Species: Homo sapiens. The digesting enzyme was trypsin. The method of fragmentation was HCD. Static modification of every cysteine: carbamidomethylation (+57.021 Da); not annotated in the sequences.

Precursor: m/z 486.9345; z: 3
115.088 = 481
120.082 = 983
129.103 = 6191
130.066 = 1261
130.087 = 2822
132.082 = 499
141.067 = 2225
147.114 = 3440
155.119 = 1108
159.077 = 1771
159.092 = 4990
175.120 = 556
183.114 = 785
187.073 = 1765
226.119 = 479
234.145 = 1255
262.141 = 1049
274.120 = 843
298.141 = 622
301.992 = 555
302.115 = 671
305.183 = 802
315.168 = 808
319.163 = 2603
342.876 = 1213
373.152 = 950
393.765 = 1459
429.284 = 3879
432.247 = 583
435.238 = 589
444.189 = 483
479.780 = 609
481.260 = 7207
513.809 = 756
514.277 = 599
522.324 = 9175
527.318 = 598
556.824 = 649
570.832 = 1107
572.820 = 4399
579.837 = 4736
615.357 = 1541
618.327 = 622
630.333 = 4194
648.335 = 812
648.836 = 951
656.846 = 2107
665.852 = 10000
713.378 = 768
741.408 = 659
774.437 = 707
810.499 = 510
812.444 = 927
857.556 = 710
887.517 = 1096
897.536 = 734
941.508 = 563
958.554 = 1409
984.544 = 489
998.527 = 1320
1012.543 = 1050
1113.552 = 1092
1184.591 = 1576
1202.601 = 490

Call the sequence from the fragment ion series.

Precursor: m/z 486.9345; charge: 3+; neutral mass: 1457.782 Da.

y series, read from the C-terminus, beginning at water plus a proton (19.018):
y1 147.114: +128.096 = K
y2 262.141: +115.027 = D
y3 319.163: +57.022 = G
y4 432.247: +113.084 = L/I
y5 618.327: +186.080 = W
y6 774.437: +156.110 = R
y7 887.517: +113.080 = L/I
y8 958.554: +71.037 = A
Last y ion to MH+: 500.23 = a stretch that the mass alone does not identify

Sequence with mass gaps: [500.23]ALRWLGDK. Read L as L or I.

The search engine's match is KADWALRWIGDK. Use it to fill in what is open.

500.23 Da is KADW, whose residues add up to 500.238.
Total: 1457.778 Da calculated, 1457.782 Da from the precursor.

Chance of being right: 99%
Ions assigned: y1-H2O = 129.103; y1-NH3 = 130.087; y1 = 147.114; int. AD-CO = 159.077; immonium W = 159.092; b2-NH3 = 183.114; int. AD = 187.073; y2 = 262.141; int. DW-CO = 274.120; b3-NH3 = 298.141; int. DW = 302.115; b3 = 315.168; y3 = 319.163; int. ADW = 373.152; y4 = 432.247; int. ADWA = 444.189; y8^2 = 479.780; p-NH3^3 = 481.260; b8^2 = 514.277; y9^2 = 572.820; y5 = 618.327; y10^2 = 630.333; b11-NH3^2 = 648.335; b11-NH3^2 M+1 = 648.836; b11^2 = 656.846; y11^2 = 665.852; y6 = 774.437; y7 = 887.517; y8 = 958.554